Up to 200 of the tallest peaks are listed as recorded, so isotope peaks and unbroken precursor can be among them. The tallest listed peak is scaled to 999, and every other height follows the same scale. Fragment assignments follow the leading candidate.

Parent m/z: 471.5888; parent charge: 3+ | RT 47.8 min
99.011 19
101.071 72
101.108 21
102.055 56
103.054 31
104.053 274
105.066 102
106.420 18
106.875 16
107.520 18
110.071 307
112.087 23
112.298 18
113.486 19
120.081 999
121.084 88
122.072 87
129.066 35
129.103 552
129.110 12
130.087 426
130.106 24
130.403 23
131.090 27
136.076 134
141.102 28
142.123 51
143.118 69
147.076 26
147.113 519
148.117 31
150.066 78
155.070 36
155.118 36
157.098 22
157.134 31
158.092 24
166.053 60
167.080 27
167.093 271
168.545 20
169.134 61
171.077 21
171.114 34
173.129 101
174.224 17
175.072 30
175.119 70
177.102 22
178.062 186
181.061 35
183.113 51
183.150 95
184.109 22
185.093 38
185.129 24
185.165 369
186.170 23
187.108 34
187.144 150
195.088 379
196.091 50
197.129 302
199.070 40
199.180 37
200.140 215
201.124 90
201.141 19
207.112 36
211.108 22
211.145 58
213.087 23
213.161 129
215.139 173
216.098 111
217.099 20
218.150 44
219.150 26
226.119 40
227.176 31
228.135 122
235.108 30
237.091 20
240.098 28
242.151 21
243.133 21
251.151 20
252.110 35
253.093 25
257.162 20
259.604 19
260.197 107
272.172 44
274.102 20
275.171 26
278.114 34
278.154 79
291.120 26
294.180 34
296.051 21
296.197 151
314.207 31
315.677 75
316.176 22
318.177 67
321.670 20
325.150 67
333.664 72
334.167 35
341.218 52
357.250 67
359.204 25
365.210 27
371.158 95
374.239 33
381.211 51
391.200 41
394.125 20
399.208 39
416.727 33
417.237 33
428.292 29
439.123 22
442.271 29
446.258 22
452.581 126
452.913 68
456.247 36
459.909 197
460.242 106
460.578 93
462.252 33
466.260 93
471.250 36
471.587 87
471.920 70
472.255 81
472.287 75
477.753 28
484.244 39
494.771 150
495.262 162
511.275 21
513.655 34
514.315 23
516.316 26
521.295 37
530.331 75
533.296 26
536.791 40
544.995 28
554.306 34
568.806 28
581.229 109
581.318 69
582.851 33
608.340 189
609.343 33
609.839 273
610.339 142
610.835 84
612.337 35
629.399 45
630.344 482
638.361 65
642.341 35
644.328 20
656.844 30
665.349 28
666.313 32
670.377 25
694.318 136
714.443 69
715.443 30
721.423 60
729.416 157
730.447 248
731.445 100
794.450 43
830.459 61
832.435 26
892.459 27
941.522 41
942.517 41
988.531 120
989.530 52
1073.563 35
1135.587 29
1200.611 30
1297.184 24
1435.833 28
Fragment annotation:
y1 +K 147.113
y2 +M 278.154
y5 +VGF 581.318
y8 +PVD 892.459
y11++ +GLR 609.839
y12+++ +H 452.581
b2 +GH 195.088
b3 +G 252.110
b5 +LR 521.295
b8++ +PVD 416.727
b9++ +V 466.260
b10 +G 988.531
b10++ 494.771
y1-H2O 129.103
y1-NH3 130.087
a2 167.093
precursor+++ 471.587
Imm-K 101.108
Imm-M 104.053
Imm-H 110.071
Imm-R-NH3 112.087
Imm-F 120.081
Imm-F iso1 121.084
y1-H2O iso1 130.106
y1-NH3 iso1 131.090
y1 iso1 148.117
b2 iso1 196.091
y12+++ iso1 452.913
precursor+++ iso1 471.920
precursor+++ iso2 472.255
y11++ iso1 610.339
y11++ iso2 610.835
b10 iso1 989.530
Suggested sequence: GHGLRPVDVGFMK (prob. 99%)
Modified residues: none
Elemental formula: C63H101N19O16S
Calculated mass: 1411.7394 Da
Precursor mass error: +3.6 ppm
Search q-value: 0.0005
Observed mass: 1411.745 Da
Cleavage: one end was not made by the enzyme

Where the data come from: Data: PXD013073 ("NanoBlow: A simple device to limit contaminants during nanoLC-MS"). The biological material was derived from Mus musculus. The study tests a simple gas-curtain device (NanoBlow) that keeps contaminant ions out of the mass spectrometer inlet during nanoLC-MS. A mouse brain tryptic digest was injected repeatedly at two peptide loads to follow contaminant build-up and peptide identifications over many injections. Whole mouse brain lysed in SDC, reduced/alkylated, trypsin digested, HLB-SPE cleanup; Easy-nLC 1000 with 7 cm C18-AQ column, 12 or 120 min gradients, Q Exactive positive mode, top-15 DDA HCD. Recorded for this sample: material: brain tryptic digest; dose: 100 ng peptide injected. Peptides were generated by digestion with trypsin. Note that the data were acquired on Q Exactive with HCD fragmentation.